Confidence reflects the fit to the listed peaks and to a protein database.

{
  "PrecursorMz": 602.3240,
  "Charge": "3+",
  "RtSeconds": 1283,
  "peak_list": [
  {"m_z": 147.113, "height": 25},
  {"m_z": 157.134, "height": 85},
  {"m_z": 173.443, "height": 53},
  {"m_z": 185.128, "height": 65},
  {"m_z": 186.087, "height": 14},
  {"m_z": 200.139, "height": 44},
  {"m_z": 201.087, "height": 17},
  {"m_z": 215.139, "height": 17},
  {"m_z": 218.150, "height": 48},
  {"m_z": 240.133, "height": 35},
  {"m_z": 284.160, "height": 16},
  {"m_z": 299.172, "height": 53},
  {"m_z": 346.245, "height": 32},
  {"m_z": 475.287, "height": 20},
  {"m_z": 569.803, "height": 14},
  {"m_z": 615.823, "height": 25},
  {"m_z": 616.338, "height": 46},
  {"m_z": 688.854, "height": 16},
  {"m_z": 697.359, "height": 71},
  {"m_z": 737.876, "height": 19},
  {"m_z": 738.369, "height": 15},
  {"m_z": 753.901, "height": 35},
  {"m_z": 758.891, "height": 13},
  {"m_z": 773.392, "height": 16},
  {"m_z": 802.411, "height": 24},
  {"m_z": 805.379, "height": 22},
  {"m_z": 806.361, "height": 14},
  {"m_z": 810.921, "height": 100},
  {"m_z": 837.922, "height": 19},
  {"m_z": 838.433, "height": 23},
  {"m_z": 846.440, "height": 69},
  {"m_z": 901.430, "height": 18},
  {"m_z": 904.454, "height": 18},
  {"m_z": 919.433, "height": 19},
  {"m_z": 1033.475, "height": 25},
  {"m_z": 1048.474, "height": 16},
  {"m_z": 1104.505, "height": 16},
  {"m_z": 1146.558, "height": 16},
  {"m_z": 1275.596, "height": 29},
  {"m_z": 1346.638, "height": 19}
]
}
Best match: LANLYNRENEIEKAK 99%
PTMs: none
Precursor error: +1.3 ppm
Matched intensity: 59%
Cleavages seen: 9 of 14
Taxon: Clostridioides difficile
Observed mass: 1803.950 Da
Stretches of unproven order: N6-I11
Marked peaks: 147.11 = y1, 157.13 = a2, 185.13 = b2, 186.09 = int. AN, 200.14 = y2-H2O, 218.15 = y2, 299.17 = b3, 346.25 = y3, 475.29 = y4, 615.82 = y10++, 697.36 = y11++, 753.90 = y12++, 802.41 = y13-NH3++, 810.92 = y13++, 837.92 = y14-NH3++, 846.44 = y14++

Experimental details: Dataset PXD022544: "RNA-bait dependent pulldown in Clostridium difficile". Derived from Clostridioides difficile 630. Conditions of this sample: strain: 630; material: cell lysate; extract: RNA-bait pull-down eluate (streptavidin beads). Peptides were produced with trypsin as the protease. Mass spectrometer: Orbitrap Fusion. Fragmentation method: HCD.